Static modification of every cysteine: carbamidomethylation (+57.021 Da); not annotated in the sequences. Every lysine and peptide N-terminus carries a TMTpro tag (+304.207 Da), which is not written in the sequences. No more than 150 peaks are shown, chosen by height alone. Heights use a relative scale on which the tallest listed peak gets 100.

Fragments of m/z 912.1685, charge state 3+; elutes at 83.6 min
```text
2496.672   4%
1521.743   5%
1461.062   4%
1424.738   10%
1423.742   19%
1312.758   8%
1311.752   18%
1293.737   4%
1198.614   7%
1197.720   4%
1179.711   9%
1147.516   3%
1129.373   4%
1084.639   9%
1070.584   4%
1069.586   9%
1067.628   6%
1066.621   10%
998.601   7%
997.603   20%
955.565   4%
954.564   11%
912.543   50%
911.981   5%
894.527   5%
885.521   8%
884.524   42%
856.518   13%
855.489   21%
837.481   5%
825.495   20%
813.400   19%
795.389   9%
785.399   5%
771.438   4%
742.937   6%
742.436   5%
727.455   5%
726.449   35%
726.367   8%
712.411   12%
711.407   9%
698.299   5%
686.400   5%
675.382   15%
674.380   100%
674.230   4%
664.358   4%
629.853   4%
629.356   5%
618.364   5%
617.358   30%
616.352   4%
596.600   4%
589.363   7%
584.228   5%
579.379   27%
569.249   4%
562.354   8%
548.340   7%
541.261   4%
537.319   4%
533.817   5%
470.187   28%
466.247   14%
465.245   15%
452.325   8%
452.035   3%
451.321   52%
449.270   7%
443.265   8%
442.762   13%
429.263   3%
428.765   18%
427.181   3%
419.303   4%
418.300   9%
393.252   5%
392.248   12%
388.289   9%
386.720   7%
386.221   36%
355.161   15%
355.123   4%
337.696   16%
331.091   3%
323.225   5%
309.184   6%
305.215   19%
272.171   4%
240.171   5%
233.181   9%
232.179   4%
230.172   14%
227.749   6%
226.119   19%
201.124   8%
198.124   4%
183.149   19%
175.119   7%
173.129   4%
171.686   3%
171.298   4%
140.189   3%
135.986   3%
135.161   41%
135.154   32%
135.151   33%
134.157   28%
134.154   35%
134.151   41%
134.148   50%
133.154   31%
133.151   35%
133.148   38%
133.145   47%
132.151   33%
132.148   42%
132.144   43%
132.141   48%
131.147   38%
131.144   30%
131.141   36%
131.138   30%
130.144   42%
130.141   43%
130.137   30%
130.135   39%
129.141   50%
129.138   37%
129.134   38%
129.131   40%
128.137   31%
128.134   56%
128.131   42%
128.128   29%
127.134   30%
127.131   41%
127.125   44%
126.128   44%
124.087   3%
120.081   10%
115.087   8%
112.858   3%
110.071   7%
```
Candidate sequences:
- SGPAGPILSLNPQEDVEFQK - 99%
Precursor error: +0.1 ppm
Cleavages seen: 16 of 19
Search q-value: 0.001
From protein: MKI67 FHA domain-interacting nucleolar phosphoprotein (NIFK, Q9BYG3)
Residues: 5-24
Protein's organism: Homo sapiens
Fragment matches: 451.321 = y1; 579.379 = y2; 726.449 = y3; 855.489 = y4; 954.564 = y5; 1069.586 = y6; 1423.742 = y9; 392.248 = b1; 449.270 = b2; 617.358 = b4; 674.380 = b5; 771.438 = b6; 884.524 = b7; 997.603 = b8; 1084.639 = b9; 1197.720 = b10; 1311.752 = b11; 562.354 = y2-NH3; 837.481 = y4-H2O; 1066.621 = b9-H2O; 1179.711 = b10-H2O; 589.363 = a4; 856.518 = a7; 173.129 = LS-CO internal; 198.124 = PQ-CO internal; 201.124 = LS internal; 226.119 = PQ internal; 355.161 = PQE internal; 470.187 = PQED internal; 698.299 = PQEDVE internal; 120.081 = imm(F); 305.215 = whole tag; 126.128 = reporter; 127.125 = reporter; 127.131 = reporter; 127.134 = reporter; 128.128 = reporter; 128.131 = reporter; 128.134 = reporter; 128.137 = reporter; 129.131 = reporter; 129.134 = reporter; 129.138 = reporter; 129.141 = reporter; 130.135 = reporter; 130.137 = reporter; 130.141 = reporter; 130.144 = reporter; 131.138 = reporter; 131.141 = reporter; 131.144 = reporter; 131.147 = reporter; 132.141 = reporter; 132.144 = reporter; 132.148 = reporter; 132.151 = reporter; 133.145 = reporter; 133.148 = reporter; 133.151 = reporter; 133.154 = reporter; 134.148 = reporter; 134.151 = reporter; 134.154 = reporter; 134.157 = reporter; 135.151 = reporter; 135.154 = reporter; 135.161 = reporter; 393.252 = b1 iso1; 452.325 = y1 iso1; 618.364 = b4 iso1; 675.382 = b5 iso1; 727.455 = y3 iso1; 885.521 = b7 iso1; 955.565 = y5 iso1; 998.601 = b8 iso1; 1067.628 = b9-H2O iso1; 1070.584 = y6 iso1; 1312.758 = b11 iso1; 1424.738 = y9 iso1

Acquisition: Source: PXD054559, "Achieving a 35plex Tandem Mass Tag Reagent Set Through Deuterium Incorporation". Species sampled: Homo sapiens. Experimental condition: material: cells. Proteolysis: trypsin. Fragmentation | HCD.